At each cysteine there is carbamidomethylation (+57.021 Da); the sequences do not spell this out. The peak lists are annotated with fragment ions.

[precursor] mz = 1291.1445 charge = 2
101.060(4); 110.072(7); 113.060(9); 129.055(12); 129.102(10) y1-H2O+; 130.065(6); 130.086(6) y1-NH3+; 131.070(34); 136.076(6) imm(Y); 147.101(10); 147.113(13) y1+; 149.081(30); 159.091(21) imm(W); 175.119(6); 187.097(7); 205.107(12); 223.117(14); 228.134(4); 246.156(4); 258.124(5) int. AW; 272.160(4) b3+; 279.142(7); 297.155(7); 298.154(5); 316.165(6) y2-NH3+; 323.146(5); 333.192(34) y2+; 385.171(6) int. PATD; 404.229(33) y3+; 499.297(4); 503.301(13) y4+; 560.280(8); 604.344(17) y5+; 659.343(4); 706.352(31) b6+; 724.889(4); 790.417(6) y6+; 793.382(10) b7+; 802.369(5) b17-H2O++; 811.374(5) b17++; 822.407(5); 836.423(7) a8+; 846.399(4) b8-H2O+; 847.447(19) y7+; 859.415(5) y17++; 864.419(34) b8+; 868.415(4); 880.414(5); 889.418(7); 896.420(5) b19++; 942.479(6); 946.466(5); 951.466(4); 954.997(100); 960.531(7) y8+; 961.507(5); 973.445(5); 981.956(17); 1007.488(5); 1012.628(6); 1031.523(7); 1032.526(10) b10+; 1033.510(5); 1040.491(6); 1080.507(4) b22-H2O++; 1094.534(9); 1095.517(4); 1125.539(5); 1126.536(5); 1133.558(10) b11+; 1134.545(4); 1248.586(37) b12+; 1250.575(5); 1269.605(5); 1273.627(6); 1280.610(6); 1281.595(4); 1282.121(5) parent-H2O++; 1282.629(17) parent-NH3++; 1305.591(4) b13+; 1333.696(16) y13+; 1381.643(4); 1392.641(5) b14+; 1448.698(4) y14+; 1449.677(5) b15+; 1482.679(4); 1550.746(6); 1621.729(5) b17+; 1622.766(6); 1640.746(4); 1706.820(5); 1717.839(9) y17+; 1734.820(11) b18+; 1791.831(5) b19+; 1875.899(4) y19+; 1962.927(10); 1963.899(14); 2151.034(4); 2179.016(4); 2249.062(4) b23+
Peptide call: LTGRYDSAPATDGSGTALGWTVAWK
Estimated probability: 99%
Modifications: none; Chemical formula: C115H173N31O37; Mass error: +5.3 ppm; Cleavages seen: 18 of 24; Precursor neutral mass: 2580.274 Da; Residues whose order the peaks leave open: L1-G3, R4-D6, P9-A10, T16-A17

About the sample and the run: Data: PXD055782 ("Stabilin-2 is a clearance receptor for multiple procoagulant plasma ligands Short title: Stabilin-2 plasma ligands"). Sample organism: Homo sapiens. Conditions of this sample: material: cultured cells incubated with human plasma; treatment: human plasma and biotin (TurboID proximity labeling); extract: streptavidin pull-down of biotinylated proteins. Peptides were generated by digestion with trypsin. These are HCD spectra acquired on Q Exactive.